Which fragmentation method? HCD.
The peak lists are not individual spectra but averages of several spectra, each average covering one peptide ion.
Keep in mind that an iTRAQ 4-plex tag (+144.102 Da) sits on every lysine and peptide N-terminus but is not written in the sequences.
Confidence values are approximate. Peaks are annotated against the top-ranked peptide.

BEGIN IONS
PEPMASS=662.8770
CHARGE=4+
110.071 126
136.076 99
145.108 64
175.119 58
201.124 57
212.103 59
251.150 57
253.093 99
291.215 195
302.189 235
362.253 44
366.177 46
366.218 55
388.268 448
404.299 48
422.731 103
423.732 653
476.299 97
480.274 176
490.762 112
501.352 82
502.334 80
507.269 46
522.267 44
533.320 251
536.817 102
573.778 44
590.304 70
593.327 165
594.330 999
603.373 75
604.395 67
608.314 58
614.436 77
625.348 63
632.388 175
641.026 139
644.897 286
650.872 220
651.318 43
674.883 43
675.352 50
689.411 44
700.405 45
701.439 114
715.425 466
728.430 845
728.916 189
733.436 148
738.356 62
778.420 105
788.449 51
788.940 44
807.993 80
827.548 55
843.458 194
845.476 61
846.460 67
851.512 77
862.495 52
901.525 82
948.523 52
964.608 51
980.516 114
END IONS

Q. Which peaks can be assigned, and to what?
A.
110.071,imm. H
145.108,cleaved tag
175.119,y1
251.150,internal LH
253.093,internal HD
302.189,b3²⁺
366.177,internal LHD
366.218,b4²⁺
423.732,b5²⁺
480.274,b6²⁺
490.762,y8²⁺
502.334,y4
536.817,b7²⁺
594.330,b8²⁺
603.373,b3
625.348,y11²⁺
641.026,b15³⁺
650.872,b9²⁺
674.883,y12²⁺
700.405,b10²⁺
728.430,y6
728.916,b11²⁺
788.940,y14²⁺
843.458,y7
845.476,y15²⁺
846.460,b5
980.516,y8

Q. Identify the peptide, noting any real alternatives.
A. {"AKDQDILDLVGVLHDPETLLR": "secure"}

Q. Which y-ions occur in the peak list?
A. y1, y4, y6, y7, y8, y11, y12, y14 and y15.

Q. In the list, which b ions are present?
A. b3, b4, b5, b6, b7, b8, b9, b10, b11 and b15.

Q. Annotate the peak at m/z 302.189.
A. m/z: 302.189 | Ion: b3²⁺ | Description: the first 3 residues (AKD), charge 2+